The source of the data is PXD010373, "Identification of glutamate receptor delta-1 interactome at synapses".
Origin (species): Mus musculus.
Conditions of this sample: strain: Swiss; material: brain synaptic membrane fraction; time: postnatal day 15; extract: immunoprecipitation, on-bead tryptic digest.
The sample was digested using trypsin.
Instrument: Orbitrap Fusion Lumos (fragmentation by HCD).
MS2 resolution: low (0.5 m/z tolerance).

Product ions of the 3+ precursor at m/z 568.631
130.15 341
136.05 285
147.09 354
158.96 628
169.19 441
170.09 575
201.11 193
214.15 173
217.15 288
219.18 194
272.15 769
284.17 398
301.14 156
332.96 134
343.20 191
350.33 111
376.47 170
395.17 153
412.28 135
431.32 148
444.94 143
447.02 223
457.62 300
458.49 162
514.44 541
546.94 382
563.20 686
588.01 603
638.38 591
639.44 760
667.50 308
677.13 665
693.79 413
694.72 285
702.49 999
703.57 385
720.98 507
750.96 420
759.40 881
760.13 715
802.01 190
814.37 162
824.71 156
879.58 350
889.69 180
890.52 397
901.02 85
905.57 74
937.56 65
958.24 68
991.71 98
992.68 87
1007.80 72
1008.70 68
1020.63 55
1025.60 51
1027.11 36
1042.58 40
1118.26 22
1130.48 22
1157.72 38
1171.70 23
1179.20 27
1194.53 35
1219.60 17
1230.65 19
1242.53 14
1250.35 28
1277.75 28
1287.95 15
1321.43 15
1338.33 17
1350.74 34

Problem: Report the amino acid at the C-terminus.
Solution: Arginine [R].

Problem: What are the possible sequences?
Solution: WNQTFIYSPVHRR
Chance of being right: 99%

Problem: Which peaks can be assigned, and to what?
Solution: 332.96 -> y5(2+), 376.47 -> y6(2+), 457.62 -> y7(2+), 514.44 -> y8(2+), 343.20 -> y8(3+), 588.01 -> y9(2+), 638.38 -> y10(2+), 702.49 -> y11(2+), 759.40 -> y12(2+), 301.14 -> b2, 677.13 -> b5, 1157.72 -> y9-NH3, 412.28 -> b3-NH3, 284.17 -> y4(2+) or b2-NH3, 136.05 -> immonium Y, 158.96 -> immonium W

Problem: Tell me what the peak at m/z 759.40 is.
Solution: m/z 759.40 = y12(2+); the last 12 residues (NQTFIYSPVHRR), charge 2+.

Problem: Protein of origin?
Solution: Regulating synaptic membrane exocytosis protein 2 (Rims2, Q9EQZ7), residues 881 to 893.

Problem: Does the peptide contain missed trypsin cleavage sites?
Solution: Missed sites: 1, after R12.

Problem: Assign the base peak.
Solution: The ion at m/z 702.49 is y11(2+), corresponding to the last 11 residues (QTFIYSPVHRR), charge 2+.